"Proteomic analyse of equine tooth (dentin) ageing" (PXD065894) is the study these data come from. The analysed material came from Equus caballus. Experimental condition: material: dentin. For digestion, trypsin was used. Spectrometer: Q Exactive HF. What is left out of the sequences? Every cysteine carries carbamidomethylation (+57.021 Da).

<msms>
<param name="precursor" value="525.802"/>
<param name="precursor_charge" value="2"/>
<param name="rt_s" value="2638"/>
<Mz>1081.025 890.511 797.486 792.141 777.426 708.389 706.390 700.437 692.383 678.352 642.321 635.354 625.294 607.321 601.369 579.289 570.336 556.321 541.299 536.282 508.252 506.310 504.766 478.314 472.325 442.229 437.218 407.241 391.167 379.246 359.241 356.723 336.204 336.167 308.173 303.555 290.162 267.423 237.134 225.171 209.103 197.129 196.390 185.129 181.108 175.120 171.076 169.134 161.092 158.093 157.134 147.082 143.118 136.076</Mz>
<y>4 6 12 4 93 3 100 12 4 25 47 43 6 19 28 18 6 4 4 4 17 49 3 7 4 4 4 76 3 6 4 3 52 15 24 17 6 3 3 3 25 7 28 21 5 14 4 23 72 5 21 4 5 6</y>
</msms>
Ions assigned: 161.092 (y2 +AA), 336.204 (b3 +VVH), 407.241 (b4 +A), 506.310 (b5 +V), 635.354 (b6 +E), 706.390 (b7 +A), 777.426 (b8 +A), 890.511 (b9 +L), 379.246 (a4), 478.314 (a5), 157.134 (int(AL-CO)), 181.108 (int(HA-CO)), 185.129 (int(AL)), 209.103 (int(HA)), 237.134 (int(VH)), 308.173 (int(VHA)), 437.218 (int(HAVE))
Candidate peptides:
1. VVHAVEAALAA (secure, 99%)
Modifications: none | Chemical formula: C47H79N13O14 | Monoisotopic mass: 1049.5869 Da | Intensity explained: 62% | Organism: Equus caballus | Measured neutral mass: 1049.589 Da | Termini: one end was not made by the enzyme | Order not fixed by the main ion series: V1-H3